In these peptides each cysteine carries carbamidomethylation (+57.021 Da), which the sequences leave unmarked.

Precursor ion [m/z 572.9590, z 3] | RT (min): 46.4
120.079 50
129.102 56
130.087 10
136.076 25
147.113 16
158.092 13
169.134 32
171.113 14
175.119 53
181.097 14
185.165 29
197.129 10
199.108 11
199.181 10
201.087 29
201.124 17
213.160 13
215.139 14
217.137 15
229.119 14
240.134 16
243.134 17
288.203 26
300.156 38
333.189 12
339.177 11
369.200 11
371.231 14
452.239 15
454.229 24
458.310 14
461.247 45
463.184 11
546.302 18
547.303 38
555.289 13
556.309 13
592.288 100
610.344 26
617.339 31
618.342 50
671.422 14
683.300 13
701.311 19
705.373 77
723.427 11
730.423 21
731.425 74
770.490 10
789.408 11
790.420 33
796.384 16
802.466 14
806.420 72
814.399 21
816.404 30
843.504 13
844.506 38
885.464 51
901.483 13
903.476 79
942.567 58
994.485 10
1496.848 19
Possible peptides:
1. EKNVDDLPTLMQSAR [very high, 99%]
Mods: none
Formula: C71H121N21O26S
Monoisotopic mass: 1715.8512 Da
Explained intensity: 37%
Backbone bonds with an ion: 8 of 14
Precursor neutral mass: 1715.855 Da
Order not fixed by the main ion series: E1-D6, S13-A14
Peak identities:
- 158.092: y1-NH3+
- 175.119: y1+
- 240.134: b2-H2O+
- 333.189: y3+
- 452.239: y8++
- 454.229: b4-NH3+
- 461.247: y4+
- 592.288: y5+
- 683.300: b6-H2O+
- 701.311: b6+
- 705.373: y6+
- 796.384: b7-H2O+
- 806.420: y7+
- 814.399: b7+
- 885.464: y8-H2O+
- 903.476: y8+
- 994.485: b9-H2O+
Likely interfering peptide: EAVILAGGLGSR, charge 2, m/z 571.83; its peaks: b2+ 201.087, b3+ 300.156, y6+ 546.302, y7+ 617.339, y8+ 730.423, y9+ 843.504

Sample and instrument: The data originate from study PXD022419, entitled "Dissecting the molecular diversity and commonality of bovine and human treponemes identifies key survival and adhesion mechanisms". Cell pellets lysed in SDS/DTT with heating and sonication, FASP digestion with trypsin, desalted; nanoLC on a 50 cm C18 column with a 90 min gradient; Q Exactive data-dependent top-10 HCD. Sample conditions: organism: Treponema phagedenis; material: cell pellet. Enzyme used for proteolysis: trypsin. Recorded on Q Exactive.